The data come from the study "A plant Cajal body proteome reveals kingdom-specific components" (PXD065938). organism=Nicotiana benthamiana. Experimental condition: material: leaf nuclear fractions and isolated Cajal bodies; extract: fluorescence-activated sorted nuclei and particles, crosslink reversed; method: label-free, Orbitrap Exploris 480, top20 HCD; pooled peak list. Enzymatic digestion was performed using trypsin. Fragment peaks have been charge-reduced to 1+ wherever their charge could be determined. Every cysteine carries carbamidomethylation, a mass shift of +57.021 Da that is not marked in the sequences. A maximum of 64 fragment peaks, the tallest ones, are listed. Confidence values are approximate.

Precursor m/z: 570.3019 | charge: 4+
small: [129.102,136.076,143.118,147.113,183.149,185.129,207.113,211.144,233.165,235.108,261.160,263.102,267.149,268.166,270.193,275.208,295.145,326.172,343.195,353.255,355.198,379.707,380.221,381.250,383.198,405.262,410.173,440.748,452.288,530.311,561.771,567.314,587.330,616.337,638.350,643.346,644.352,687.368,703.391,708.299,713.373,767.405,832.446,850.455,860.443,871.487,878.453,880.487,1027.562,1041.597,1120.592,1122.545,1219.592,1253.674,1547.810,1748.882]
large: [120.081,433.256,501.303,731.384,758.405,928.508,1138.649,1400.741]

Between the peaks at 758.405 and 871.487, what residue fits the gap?
The gap comes to 113.082. The residue that fits is leucine or isoleucine (L/I), residue mass 113.084.

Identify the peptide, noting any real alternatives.
RLYPGGSFFDPLGLAADPEKK, 99%

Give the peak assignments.
y1 at 147.113, y2 at 275.208, y4 at 501.303, y5 at 616.337, y6 at 687.368, y7 at 758.405, y7²⁺ at 379.707, y8 at 871.487, y9 at 928.508, y10 at 1041.597, y11 at 1138.649, y11³⁺ at 380.221, y12 at 1253.674, y13 at 1400.741, y14 at 1547.810, y17 at 1748.882, b2 at 270.193, b3 at 433.256, b4 at 530.311, b5 at 587.330, b6 at 644.352, b7 at 731.384, b8 at 878.453, y1-H2O at 129.102, b7-H2O at 713.373, b8-H2O at 860.443, b10-H2O at 1122.545, b10-H2O²⁺ at 561.771, b11-H2O at 1219.592, a3 at 405.262, a7 at 703.391, a8 at 850.455, internal-PL-CO at 183.149, internal-LA at 185.129, internal-SF-CO at 207.113, internal-PL at 211.144, internal-SF at 235.108, internal-FD at 263.102, internal-FF-CO at 267.149, internal-PLG at 268.166, internal-FF at 295.145, internal-DPL at 326.172, internal-PEK at 355.198, internal-PLGL at 381.250, internal-FFD at 410.173, internal-PLGLA at 452.288, imm F at 120.081, imm Y at 136.076

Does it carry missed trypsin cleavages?
Yes, 2: after R1 and K20.